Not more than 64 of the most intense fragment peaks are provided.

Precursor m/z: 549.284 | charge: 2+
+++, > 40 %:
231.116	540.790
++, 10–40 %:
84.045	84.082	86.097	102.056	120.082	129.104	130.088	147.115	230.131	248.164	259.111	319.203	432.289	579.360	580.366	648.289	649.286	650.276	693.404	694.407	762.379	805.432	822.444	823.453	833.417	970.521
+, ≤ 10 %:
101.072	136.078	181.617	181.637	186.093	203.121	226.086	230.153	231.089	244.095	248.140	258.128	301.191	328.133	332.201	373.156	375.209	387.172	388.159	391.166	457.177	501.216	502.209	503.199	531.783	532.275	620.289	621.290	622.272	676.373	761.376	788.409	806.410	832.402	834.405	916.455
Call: QFENFLATK
ID confidence: 99%
Share of listed intensity explained: 48% | Bond coverage: 7 of 8 | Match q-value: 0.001 | Measured neutral mass: 1096.553 Da | Termini: one end was not made by the enzyme | Residues the ladder does not order: Q1-F2
Peak identities:
147.115	y1
248.164	y2
319.203	y3
432.289	y4
579.360	y5
693.404	y6
822.444	y7
129.104	y1-H2O
130.088	y1-NH3
230.153	y2-H2O
301.191	y3-H2O
676.373	y6-NH3
258.128	b2-H2O
259.111	b2-NH3
387.172	b3-H2O
388.159	b3-NH3
501.216	b4-H2O
648.289	b5-H2O
761.376	b6-H2O
832.402	b7-H2O
101.072	a1
248.140	a2
332.201	internal FLA
373.156	internal FEN-H2O
375.209	internal NFL
391.166	internal FEN
84.045	imm(E-H2O)
84.082	imm(K-NH3)
86.097	imm(L/I)
102.056	imm(E)
120.082	imm(F)

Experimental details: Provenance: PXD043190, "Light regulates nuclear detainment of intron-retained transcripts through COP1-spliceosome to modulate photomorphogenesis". Origin (species): Arabidopsis thaliana. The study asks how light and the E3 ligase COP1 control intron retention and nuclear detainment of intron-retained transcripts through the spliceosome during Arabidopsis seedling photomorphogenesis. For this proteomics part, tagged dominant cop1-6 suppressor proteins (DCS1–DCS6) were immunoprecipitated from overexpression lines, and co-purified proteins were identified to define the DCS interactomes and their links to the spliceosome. Protein digestion was performed with trypsin. Spectra were acquired by HCD fragmentation; the instrument was Orbitrap Fusion.